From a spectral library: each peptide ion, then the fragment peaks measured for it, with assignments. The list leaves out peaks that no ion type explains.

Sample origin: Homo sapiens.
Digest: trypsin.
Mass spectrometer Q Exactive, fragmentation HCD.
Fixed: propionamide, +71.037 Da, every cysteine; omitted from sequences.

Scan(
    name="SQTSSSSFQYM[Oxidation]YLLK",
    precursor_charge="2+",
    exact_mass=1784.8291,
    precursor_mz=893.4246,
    peakList={129.102: (26, "y1-H2O"), 130.086: (18, "y1-NH3"), 136.076: (38, "Y immonium"), 147.113: (30, "y1"), 171.077: (12, "int(TS-H2O)"), 189.088: (7, "int(TS)"), 198.087: (7, "b2-H2O"), 199.071: (16, "b2-NH3"), 216.098: (100, "b2"), 260.197: (21, "y2"), 299.135: (13, "b3-H2O"), 300.116: (9, "b3-NH3"), 311.105: (7, "int(YM[Oxidation])"), 317.146: (22, "b3"), 373.280: (9, "y3"), 386.166: (11, "b4-H2O"), 536.346: (17, "y4"), 619.384: (7, "y5-CH4SO"), 683.379: (12, "y5"), 782.446: (15, "y6-CH4SO"), 846.444: (15, "y6"), 910.510: (8, "y7-CH4SO"), 974.510: (11, "y7"), 1057.575: (10, "y8-CH4SO"), 1121.572: (13, "y8"), 1144.611: (10, "y9-CH4SO"), 1208.605: (12, "y9"), 1231.640: (13, "y10-CH4SO"), 1295.637: (13, "y10"), 1318.672: (12, "y11-CH4SO"), 1382.670: (14, "y11"), 1405.697: (13, "y12-CH4SO"), 1469.696: (12, "y12"), 1506.747: (13, "y13-CH4SO"), 1570.749: (11, "y13")}
)
How sure: 0.99

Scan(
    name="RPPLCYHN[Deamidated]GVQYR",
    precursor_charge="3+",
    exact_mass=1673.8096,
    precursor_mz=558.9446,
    peakList={136.076: (100, "Y immonium"), 157.109: (12, "y1-H2O"), 158.093: (10, "y1-NH3"), 175.119: (46, "y1"), 272.125: (11, "int(N[Deamidated]GV)"), 338.183: (17, "y2"), 464.298: (16, "b4"), 527.250: (11, "b8^2+"), 553.276: (12, "p-NH3^3+"), 622.333: (56, "y5"), 638.347: (15, "b5"), 711.337: (9, "y11^2+"), 737.359: (52, "y6"), 759.866: (10, "y12^2+"), 773.413: (28, "a6"), 801.408: (30, "b6"), 874.420: (14, "y7")}
)
How sure: 0.99